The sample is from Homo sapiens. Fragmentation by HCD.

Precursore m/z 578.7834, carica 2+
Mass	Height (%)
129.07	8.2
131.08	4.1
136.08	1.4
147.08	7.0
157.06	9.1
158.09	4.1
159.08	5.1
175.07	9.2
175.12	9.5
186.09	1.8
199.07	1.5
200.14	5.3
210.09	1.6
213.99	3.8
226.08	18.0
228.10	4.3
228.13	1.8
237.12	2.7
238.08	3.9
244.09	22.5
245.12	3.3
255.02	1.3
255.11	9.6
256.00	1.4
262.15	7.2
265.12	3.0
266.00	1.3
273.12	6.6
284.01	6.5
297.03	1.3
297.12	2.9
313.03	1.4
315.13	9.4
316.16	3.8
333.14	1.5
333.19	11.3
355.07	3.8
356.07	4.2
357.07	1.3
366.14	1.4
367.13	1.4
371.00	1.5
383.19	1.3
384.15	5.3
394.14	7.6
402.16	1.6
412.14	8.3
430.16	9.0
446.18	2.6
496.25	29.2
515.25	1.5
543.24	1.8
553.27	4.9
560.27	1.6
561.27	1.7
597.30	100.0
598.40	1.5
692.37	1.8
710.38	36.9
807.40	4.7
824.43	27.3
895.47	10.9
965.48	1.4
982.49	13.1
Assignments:
175.12 → y1 +R
262.15 → y2 +S
333.19 → y3 +A
496.25 → y4 +Y
597.30 → y5 +T
710.38 → y6 +I
824.43 → y7 +N
895.47 → y8 +A
982.49 → y9 +S
175.07 → b2 +SS
333.14 → b4 +SA
560.27 → b6 +NI
158.09 → y1-17
245.12 → y2-17
316.16 → y3-17
692.37 → y6-18
807.40 → y7-17
157.06 → b2-18
244.09 → b3-18
315.13 → b4-18
430.16 → b5-17
543.24 → b6-17
147.08 → a2
131.08 → int. SA-28
159.08 → int. SA
186.09 → int. AN
200.14 → int. NI-28
228.13 → int. NI
237.12 → int. TY-28
255.11 → int. SAN-18
265.12 → int. TY
273.12 → int. SAN
136.08 → imm(Y)
Possible peptides:
  SSSANITYASR 0.99
Formula: C47H77N15O19; Precursor error: +0.2 ppm; Source protein: Aryl hydrocarbon receptor (AHR, P35869); Residues: 3-13; Organism: Homo sapiens; Precursor neutral mass: 1155.552 Da; Stretches of unproven order: none